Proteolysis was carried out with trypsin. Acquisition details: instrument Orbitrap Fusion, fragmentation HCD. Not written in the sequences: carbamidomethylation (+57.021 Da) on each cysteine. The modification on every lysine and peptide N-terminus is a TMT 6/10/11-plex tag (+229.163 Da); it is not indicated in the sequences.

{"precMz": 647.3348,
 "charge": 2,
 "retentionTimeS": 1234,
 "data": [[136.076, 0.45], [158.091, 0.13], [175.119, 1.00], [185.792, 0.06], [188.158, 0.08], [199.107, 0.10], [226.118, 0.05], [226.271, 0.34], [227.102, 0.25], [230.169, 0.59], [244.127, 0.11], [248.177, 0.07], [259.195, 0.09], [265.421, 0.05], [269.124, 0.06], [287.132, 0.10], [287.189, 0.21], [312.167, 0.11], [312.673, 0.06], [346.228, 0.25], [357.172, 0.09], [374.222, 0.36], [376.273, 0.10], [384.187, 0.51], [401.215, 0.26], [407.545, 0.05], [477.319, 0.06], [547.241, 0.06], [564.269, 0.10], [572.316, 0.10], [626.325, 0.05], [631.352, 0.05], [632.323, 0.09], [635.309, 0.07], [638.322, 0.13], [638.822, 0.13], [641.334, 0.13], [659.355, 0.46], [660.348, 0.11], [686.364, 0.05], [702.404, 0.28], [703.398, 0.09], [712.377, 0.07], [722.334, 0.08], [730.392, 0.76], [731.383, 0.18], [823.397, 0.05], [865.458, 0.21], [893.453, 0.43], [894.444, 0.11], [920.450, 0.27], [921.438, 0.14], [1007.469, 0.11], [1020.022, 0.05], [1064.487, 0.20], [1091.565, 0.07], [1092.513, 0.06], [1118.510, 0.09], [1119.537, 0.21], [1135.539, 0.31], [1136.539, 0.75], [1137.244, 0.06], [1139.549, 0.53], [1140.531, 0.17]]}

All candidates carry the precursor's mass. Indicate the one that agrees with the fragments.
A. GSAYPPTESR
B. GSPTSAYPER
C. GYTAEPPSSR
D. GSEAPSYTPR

B. Totals of matched b and y ions: 6 for A, 15 for B, 4 for C and 7 for D.

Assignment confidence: high, 99%
Identified fragments: 175.119 = y1+, 730.392 = b6+, 230.169 = cleaved tag, 384.187 = y3-NH3+, 659.355 = b5+, 136.076 = imm(Y), 893.453 = b7+, 374.222 = b2+, 920.450 = y8+, 401.215 = y3+, 227.102 = int. PE, 346.228 = a2+, 287.189 = b1+, 1119.537 = b9+, 865.458 = a7+, 638.822 = parent-NH3++, 638.322 = parent-H2O++, 158.091 = y1-NH3+, 641.334 = b5-H2O+, 1007.469 = y9+, 199.107 = int. PT, 287.132 = y2-NH3+, 564.269 = y4+, 572.316 = b4+, 259.195 = a1+, 722.334 = y6+, 712.377 = b6-H2O+, 635.309 = y5+, 547.241 = y4-NH3+, 823.397 = y7+